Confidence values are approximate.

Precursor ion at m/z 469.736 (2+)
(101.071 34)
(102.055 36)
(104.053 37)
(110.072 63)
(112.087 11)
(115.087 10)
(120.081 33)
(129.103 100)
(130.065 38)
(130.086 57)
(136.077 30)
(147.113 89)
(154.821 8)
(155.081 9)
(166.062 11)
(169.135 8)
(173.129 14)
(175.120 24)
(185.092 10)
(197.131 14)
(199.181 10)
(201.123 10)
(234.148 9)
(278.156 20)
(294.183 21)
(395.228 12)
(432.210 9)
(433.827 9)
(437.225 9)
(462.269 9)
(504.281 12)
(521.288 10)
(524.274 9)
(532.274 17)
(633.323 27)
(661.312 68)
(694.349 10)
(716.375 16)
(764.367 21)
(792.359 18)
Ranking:
1. RFPMEMK 80%
Peak identities: 102.055 (imm. E), 104.053 (imm. M), 112.087 (imm. R-NH3), 120.081 (imm. F), 129.103 (y1-H2O), 130.086 (y1-NH3), 147.113 (y1), 278.156 (y2), 504.281 (a4), 532.274 (b4), 633.323 (a5), 661.312 (b5), 764.367 (a6), 792.359 (b6)

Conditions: The specimen is from Saccharomyces cerevisiae. Sample details: material: mitochondria; genotype: fmp40 deletion; method: Orbitrap Exploris 480, DDA positive mode. The enzyme used for digestion was trypsin. Fragmented using HCD.